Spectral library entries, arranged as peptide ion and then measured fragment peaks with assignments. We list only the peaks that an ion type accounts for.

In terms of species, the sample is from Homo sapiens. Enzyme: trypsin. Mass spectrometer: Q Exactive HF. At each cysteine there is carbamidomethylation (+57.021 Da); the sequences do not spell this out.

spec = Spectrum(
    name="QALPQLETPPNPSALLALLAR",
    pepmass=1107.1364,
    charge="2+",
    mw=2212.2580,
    m_z=np.array([1901.070, 1562.880, 1544.885, 1433.850, 1332.800, 1315.769, 1235.739, 1098.123, 1024.648, 951.047, 942.525, 942.042, 881.471, 666.902, 634.354, 569.291, 543.360, 538.296, 521.271, 472.324, 468.245, 359.241, 339.201, 313.187, 309.156, 296.161, 295.176, 246.156, 226.118, 200.103, 198.123, 182.092, 175.119, 172.109, 101.071]),
    h=np.array([0.083, 0.137, 0.026, 0.259, 1.000, 0.017, 0.124, 0.027, 0.155, 0.027, 0.029, 0.020, 0.020, 0.360, 0.021, 0.107, 0.056, 0.018, 0.061, 0.025, 0.257, 0.021, 0.235, 0.194, 0.031, 0.030, 0.032, 0.020, 0.454, 0.097, 0.030, 0.017, 0.064, 0.015, 0.024]),
    assignment=["y18", "y15", "y15-H2O", "y14", "y13", "y13-NH3", "y12", "parent-H2O^2", "y10", "y18^2", "y18-NH3^2", "y18-H2O^2", "b8", "y13^2", "b6-NH3", "int. PQLET", "y5", "b5", "b5-NH3", "y4", "int. PQLE", "y3", "int. LPQ", "b3", "int. PPN", "b3-NH3", "b3-H2O", "y2", "int. PQ", "b2", "int. PQ-CO", "b2-H2O", "y1", "a2", "a1"]
)
Match confidence: 99%